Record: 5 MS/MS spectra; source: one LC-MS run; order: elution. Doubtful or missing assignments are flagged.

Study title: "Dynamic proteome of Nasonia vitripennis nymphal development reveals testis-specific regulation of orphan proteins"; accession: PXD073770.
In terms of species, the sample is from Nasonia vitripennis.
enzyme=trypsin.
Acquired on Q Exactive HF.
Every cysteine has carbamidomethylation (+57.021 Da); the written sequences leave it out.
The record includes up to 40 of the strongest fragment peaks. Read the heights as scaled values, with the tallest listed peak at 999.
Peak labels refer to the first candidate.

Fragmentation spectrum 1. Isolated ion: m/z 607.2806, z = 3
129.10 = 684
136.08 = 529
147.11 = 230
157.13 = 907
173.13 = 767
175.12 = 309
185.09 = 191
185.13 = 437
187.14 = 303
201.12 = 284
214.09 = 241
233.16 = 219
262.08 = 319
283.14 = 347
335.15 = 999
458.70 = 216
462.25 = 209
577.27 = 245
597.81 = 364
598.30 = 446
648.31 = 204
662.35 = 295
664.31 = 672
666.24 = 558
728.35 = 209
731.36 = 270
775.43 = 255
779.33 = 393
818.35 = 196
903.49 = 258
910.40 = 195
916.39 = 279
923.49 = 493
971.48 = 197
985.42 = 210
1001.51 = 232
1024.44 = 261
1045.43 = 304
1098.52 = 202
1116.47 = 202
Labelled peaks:
y1	175.12
y2	335.15
y5	666.24
y6	779.33
y7	916.39
y7^2+	458.70
y8	1045.43
y9	1116.47
y13^2+	818.35
b2	185.13
a2	157.13
Proposed peptide: ALTTVW(+31.99)AEHLSEDCR, probability 85%
PTMs: dioxidation on W6; Monoisotopic mass: 1818.8207 Da; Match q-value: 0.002; Species: Nasonia vitripennis

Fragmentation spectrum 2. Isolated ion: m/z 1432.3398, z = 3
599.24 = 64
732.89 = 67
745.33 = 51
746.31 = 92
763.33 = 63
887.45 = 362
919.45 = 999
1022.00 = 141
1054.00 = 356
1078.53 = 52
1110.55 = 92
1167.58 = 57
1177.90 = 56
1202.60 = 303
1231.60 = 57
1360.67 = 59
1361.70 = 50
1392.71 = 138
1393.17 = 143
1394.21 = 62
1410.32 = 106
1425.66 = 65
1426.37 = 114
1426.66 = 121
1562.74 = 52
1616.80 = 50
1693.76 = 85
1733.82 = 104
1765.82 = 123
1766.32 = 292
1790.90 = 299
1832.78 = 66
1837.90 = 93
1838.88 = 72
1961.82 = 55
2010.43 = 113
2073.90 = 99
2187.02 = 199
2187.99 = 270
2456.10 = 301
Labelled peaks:
y13^2+	732.89
y16	1837.90
y16^2+	919.45
y19^2+	1054.00
y20^2+	1110.55
y22^2+	1231.60
y24^2+	1393.17
y30^2+	1766.32
b8	763.33
b16	1832.78
b17	1961.82
b19	2187.99
y16-CH4SO^2+	887.45
y19-CH4SO^2+	1022.00
b7-NH3	599.24
b8-H2O	745.33
b8-NH3	746.31
Proposed peptide: SNTGGQAFPQCVFDHWQ(+0.98)ILPGDPM(+15.99)EAGTRPHQVVQDTR with an M+1 precursor, probability 40%; alternatively SNTGGQAFPQCVFDHWQILPGDPM(+15.99)EAGTRPHQVVQDTR with an M+2 precursor, probability 15%
Deamidation and a 13C precursor both add about 1 Da.

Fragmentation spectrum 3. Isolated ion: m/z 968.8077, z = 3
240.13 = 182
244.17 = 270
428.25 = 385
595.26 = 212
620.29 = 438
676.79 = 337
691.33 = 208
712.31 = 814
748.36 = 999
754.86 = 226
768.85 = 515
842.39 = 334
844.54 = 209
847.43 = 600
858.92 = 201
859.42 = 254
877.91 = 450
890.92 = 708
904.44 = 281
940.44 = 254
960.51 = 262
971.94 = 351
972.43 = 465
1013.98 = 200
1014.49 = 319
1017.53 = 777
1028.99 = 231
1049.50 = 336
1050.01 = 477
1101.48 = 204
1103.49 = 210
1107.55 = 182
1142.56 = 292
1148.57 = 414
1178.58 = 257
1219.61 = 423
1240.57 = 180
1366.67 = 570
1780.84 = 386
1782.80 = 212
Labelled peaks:
y6	620.29
y7	691.33
y8	748.36
y9	847.43
y10	960.51
y11	1017.53
y12	1148.57
y13	1219.61
y14	1366.67
b10	1101.48
b12^2+	676.79
b13^2+	712.31
b14^2+	768.85
b15^2+	842.39
b16^2+	877.91
b18^2+	971.94
b18^2+ 13C	972.43
Proposed peptide: FSHDSDLEVAHNAIFAMGLVGAGTNNSK with an M+2 precursor, probability 90%
PTMs: none; Monoisotopic mass: 2901.3716 Da; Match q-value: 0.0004; Species: Nasonia vitripennis

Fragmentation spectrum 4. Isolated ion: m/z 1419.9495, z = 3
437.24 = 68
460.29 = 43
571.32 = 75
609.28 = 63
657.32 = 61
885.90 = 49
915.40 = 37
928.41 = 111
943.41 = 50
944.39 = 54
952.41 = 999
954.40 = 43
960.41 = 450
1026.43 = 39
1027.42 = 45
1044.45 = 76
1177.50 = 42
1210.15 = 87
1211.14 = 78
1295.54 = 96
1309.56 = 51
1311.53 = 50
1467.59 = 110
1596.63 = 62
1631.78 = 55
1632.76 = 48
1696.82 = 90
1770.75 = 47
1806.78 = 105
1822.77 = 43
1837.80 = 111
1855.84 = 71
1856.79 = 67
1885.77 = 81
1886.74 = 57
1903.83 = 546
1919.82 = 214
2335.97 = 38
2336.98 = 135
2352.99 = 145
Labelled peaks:
y11	1295.54
y13	1467.59
y14	1596.63
y16	1806.78
y17	1903.83
y17^2+	952.41
b12	1309.56
b21	2352.99
y17-H2O^2+	943.41
b9-H2O	944.39
b21-NH3	2335.97
int PPLE	437.24
int PPLEGD	609.28
b21-NH3 13C	2336.98
Proposed peptide: LGLGFDDDEM(+15.99)TVEEEKADNEVPPLEGDTEEASRMEEVD with an M+2 precursor, probability 60%

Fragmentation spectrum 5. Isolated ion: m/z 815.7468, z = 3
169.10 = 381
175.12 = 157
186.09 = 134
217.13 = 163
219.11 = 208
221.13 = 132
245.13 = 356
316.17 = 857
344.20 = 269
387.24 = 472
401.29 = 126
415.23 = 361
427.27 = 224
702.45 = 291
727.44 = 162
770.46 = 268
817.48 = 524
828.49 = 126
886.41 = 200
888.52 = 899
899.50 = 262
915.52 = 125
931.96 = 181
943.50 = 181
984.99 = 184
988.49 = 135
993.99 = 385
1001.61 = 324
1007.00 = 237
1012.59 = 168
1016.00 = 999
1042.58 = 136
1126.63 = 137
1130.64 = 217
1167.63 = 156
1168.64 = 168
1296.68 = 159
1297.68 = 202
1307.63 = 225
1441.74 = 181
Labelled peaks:
y7	727.44
y8	828.49
y10	1042.58
y18^2+	931.96
y20^2+	1016.00
b2	169.10
b3	316.17
b4	415.23
y20-H2O^2+	1007.00
a4	387.24
int PFV	344.20
Proposed peptide: APFVPAPLAEDGTVVDTPEVAALK, carrying a calcium ion in place of two protons (+37.947 Da) at an undetermined site, probability 40%